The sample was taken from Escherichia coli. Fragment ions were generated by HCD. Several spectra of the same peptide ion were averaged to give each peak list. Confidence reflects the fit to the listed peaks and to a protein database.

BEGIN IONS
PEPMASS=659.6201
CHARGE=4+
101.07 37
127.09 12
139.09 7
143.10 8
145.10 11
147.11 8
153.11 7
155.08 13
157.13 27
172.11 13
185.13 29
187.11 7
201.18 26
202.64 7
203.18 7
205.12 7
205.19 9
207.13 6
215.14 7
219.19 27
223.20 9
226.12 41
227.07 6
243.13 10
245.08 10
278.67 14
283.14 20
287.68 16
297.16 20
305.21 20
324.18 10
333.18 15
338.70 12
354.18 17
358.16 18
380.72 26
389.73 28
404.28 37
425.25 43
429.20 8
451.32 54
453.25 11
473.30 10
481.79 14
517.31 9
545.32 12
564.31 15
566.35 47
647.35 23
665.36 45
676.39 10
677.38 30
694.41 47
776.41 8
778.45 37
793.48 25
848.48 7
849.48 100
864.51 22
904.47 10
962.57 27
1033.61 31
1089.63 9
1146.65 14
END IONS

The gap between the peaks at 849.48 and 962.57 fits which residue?
The match is leucine or isoleucine (L/I): gap 113.09, residue mass 113.08.

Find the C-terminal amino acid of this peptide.
Lysine, i.e. K.

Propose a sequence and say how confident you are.
* [iTRAQ8plex]-VC[Carbamidomethyl]TLALALEDVGPQAVQDK[iTRAQ8plex] (confidence 99%)

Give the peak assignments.
- 101.07: imm(Q)
- 127.09: internal GP-CO
- 155.08: internal GP
- 157.13: internal LA-CO
- 185.13: internal LA
- 215.14: internal TL
- 226.12: internal PQ
- 227.07: internal ED-H2O
- 243.13: internal LE
- 245.08: internal ED
- 283.14: internal GPQ
- 297.16: internal PQA
- 305.21: cleaved tag
- 338.70: y3-H2O²⁺
- 354.18: internal GPQA
- 358.16: internal LED
- 404.28: b1
- 429.20: internal ALED
- 451.32: y1
- 545.32: y7²⁺
- 564.31: b2
- 566.35: y2
- 647.35: b3-H2O
- 665.36: b3
- 676.39: y3-H2O
- 677.38: y3-NH3
- 694.41: y3
- 778.45: b4
- 793.48: y4
- 849.48: b5
- 864.51: y5
- 962.57: b6
- 1033.61: b7
- 1089.63: y7

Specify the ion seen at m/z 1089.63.
m/z 1089.63: y7, the last 7 residues (PQAVQDK), charge 1+.